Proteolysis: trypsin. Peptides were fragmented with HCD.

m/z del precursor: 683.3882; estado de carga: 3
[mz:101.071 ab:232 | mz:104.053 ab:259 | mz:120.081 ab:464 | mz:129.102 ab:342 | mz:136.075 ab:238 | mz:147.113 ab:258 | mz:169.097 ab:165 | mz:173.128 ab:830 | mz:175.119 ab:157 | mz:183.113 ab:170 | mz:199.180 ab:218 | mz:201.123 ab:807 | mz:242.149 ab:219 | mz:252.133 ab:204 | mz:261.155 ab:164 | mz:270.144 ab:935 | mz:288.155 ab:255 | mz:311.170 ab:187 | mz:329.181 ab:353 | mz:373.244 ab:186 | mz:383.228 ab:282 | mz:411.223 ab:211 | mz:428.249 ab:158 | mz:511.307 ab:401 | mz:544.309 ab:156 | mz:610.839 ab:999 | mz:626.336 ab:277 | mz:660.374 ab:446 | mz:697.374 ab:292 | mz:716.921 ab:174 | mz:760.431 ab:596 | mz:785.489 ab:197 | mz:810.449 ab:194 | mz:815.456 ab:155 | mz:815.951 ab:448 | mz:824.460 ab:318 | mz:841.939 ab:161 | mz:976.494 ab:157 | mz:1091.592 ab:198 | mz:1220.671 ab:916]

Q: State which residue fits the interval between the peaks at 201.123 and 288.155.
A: gap=87.032; residue=serine (S); residue mass=87.032

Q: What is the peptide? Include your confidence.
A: ISSIQSIVPALEIAN(deam)AHRK
Confidence: very strong

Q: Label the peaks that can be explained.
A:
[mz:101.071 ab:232 immonium Q | mz:104.053 ab:259 ? | mz:120.081 ab:464 ? | mz:129.102 ab:342 y1-H2O | mz:136.075 ab:238 ? | mz:147.113 ab:258 y1 | mz:169.097 ab:165 PA internal | mz:173.128 ab:830 a2 | mz:175.119 ab:157 ? | mz:183.113 ab:170 b2-H2O | mz:199.180 ab:218 ? | mz:201.123 ab:807 b2 | mz:242.149 ab:219 IQ internal | mz:252.133 ab:204 ? | mz:261.155 ab:164 ? | mz:270.144 ab:935 b3-H2O | mz:288.155 ab:255 b3 | mz:311.170 ab:187 SIQ-H2O internal | mz:329.181 ab:353 SIQ internal | mz:373.244 ab:186 ? | mz:383.228 ab:282 b4-H2O | mz:411.223 ab:211 PALE internal | mz:428.249 ab:158 QSIV internal | mz:511.307 ab:401 y4 | mz:544.309 ab:156 ? | mz:610.839 ab:999 y11^2 | mz:626.336 ab:277 y5 | mz:660.374 ab:446 y12^2 | mz:697.374 ab:292 y6 | mz:716.921 ab:174 y13^2 | mz:760.431 ab:596 y14^2 | mz:785.489 ab:197 ? | mz:810.449 ab:194 y7 | mz:815.456 ab:155 y15-H2O^2 | mz:815.951 ab:448 y15-NH3^2 | mz:824.460 ab:318 y15^2 | mz:841.939 ab:161 ? | mz:976.494 ab:157 ? | mz:1091.592 ab:198 ? | mz:1220.671 ab:916 y11]

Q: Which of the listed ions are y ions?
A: y1, y4, y5, y6, y7, y11, y12, y13, y14 and y15.

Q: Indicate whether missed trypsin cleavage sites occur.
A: 1 altogether: after R18.